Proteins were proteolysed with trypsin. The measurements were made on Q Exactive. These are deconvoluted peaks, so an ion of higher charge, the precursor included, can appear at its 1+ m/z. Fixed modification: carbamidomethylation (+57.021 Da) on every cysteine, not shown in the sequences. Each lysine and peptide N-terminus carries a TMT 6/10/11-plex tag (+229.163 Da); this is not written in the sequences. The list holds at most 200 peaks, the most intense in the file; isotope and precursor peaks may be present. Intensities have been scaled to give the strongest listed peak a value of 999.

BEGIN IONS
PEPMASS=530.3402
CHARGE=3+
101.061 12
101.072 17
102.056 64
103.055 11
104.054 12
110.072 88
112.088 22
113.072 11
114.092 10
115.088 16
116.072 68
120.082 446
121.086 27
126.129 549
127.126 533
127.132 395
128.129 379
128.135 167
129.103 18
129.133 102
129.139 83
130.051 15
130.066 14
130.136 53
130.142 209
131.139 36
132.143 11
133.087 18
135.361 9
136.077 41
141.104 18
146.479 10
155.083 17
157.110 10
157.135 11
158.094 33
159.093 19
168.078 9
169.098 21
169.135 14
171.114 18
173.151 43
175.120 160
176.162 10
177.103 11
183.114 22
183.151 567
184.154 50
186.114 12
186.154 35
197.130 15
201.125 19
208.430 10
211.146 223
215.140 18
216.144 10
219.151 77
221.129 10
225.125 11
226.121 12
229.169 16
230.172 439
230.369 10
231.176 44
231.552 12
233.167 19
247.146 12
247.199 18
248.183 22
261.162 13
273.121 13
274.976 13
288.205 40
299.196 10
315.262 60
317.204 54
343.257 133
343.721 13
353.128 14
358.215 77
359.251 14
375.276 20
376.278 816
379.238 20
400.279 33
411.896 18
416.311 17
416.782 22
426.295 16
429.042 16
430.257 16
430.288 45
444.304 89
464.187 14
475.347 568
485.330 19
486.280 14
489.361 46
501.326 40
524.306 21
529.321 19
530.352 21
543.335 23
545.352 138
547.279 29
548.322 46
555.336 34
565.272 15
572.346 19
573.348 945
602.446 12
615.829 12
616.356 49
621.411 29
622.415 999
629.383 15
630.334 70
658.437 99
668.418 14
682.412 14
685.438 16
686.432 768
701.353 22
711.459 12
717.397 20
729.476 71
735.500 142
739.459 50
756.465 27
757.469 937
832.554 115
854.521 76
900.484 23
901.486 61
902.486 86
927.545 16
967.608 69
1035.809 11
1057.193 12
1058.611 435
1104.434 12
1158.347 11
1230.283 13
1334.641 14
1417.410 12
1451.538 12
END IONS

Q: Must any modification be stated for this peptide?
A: The answer is yes: deamidation on Q3.

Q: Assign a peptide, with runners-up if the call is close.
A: LTQ(deam)LAPIFVK (very high, 99%)

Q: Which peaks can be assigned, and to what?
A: y1 = 376.278, y2 = 475.347, y3 = 622.415, y4 = 735.500, y5 = 832.554, y5^2 = 416.782, b1 = 343.257, b2 = 444.304, b3 = 573.348, b4 = 686.432, b5 = 757.469, b6 = 854.521, b7 = 967.608, y1-NH3 = 359.251, b2-H2O = 426.295, b3-H2O = 555.336, b4-H2O = 668.418, b5-H2O = 739.459, a1 = 315.262, a2 = 416.311, a3 = 545.352, a4 = 658.437, a5 = 729.476, internal-AP-CO = 141.104, internal-AP = 169.098, internal-PI-CO = 183.151, internal-PI = 211.146, internal-FV-CO = 219.151, internal-IF-CO = 233.167, internal-FV = 247.146, internal-IF = 261.162, internal-PIF = 358.215, immonium F = 120.082, tag ion = 230.172, reporter = 126.129, reporter = 127.126, reporter = 127.132, reporter = 128.129, reporter = 128.135, reporter = 129.133, reporter = 129.139, reporter = 130.136, reporter = 130.142, reporter = 131.139, immonium F iso1 = 121.086, internal-PI-CO iso1 = 184.154, tag ion iso1 = 231.176